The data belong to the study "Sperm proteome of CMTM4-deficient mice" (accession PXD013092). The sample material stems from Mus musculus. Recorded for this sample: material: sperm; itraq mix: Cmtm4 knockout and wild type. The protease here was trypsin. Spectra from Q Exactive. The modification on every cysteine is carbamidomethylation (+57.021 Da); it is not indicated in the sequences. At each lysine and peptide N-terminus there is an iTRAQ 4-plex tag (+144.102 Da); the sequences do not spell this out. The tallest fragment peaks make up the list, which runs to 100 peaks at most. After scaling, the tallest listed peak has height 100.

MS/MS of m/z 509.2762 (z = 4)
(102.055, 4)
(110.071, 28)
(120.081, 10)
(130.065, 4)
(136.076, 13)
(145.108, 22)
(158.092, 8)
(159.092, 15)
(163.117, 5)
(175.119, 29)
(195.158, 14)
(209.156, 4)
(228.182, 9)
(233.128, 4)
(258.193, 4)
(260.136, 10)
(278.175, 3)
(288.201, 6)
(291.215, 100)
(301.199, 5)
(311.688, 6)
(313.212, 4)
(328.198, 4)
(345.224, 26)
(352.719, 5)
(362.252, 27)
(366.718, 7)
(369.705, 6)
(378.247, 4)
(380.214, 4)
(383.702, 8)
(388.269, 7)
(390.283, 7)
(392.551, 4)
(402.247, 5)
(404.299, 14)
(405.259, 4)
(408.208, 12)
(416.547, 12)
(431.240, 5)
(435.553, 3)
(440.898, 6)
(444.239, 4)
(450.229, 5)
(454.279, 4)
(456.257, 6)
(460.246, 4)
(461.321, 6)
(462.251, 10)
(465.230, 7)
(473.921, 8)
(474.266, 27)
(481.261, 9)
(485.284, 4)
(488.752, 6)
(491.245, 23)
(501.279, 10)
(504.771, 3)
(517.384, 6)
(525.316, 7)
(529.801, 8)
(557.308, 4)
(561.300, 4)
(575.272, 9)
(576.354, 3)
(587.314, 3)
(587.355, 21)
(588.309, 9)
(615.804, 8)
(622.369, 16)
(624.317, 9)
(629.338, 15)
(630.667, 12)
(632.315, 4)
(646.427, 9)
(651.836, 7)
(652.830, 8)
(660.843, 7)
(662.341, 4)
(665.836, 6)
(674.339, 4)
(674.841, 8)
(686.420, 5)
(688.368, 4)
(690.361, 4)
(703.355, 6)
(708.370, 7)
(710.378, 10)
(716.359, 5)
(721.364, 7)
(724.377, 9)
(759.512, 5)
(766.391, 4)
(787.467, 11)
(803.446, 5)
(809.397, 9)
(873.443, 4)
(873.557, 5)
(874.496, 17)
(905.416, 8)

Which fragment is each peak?
m/z 102.055: imm(E)
m/z 145.108: intact tag
m/z 158.092: y1-NH3
m/z 159.092: imm(W)
m/z 175.119: y1
m/z 209.156: b1++
m/z 288.201: y2
m/z 328.198: y3-NH3
m/z 345.224: y3
m/z 366.718: b3++
m/z 416.547: b7+++
m/z 431.240: b4++
m/z 450.229: b8+++
m/z 456.257: y4-H2O
m/z 474.266: y4
m/z 488.752: b5++
m/z 504.771: prec-H2O++++
m/z 529.801: y9++
m/z 587.314: y10++
m/z 587.355: y5
m/z 615.804: b7-NH3++
m/z 624.317: b7++
m/z 651.836: y11++
m/z 665.836: b8-H2O++
m/z 674.841: b8++
m/z 686.420: y6
m/z 716.359: y12++
m/z 724.377: b9++
m/z 787.467: y7
m/z 809.397: y13++

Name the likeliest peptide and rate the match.
1. KWEEDRDTVIEGLR, firm, 99%

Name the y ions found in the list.
y1, y2, y3, y4, y5, y6, y7, y9, y10, y11, y12 and y13.

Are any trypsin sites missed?
2 missed: after K1 and R6.